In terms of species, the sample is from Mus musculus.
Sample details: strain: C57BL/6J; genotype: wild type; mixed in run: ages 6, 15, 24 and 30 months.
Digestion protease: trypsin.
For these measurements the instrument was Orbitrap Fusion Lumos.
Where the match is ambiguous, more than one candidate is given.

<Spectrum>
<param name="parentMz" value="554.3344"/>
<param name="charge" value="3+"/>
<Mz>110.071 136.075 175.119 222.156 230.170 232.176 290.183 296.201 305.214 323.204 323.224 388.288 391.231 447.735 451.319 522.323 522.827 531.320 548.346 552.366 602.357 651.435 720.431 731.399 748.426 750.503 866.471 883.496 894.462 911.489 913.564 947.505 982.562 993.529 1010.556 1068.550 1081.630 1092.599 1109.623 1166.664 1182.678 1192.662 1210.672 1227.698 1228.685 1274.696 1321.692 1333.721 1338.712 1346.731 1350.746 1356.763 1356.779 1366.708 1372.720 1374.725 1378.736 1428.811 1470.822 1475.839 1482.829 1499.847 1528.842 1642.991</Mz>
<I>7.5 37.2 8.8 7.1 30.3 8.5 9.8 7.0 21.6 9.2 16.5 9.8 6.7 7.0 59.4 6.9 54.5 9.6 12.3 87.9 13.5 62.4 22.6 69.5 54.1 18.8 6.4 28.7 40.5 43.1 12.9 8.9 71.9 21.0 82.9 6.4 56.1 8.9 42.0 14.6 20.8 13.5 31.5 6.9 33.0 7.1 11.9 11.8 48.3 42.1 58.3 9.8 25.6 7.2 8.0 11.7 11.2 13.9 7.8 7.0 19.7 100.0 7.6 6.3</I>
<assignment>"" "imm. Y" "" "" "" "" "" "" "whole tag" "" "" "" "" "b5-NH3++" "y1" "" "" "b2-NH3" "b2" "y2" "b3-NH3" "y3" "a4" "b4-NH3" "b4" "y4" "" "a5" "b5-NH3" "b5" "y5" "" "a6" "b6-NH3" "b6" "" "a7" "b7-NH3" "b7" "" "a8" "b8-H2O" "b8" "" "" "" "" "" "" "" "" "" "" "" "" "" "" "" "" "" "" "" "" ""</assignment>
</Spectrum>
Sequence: (tmtpro)-SRAEYVVTK(tmtpro)
Posterior probability: 99%
Modifications: a TMTpro tag on the N-terminus and a TMTpro tag on K9
Monoisotopic mass: 1659.9805 Da
Mass error: +0.5 ppm
Bond coverage: 6 of 8
Protein: NADH dehydrogenase [ubiquinone] iron-sulfur protein 7, mitochondrial (Ndufs7, Q9DC70)
Residues: 69-77
Neutral mass: 1659.981 Da
Stretches of unproven order: S1-R2, A3-E4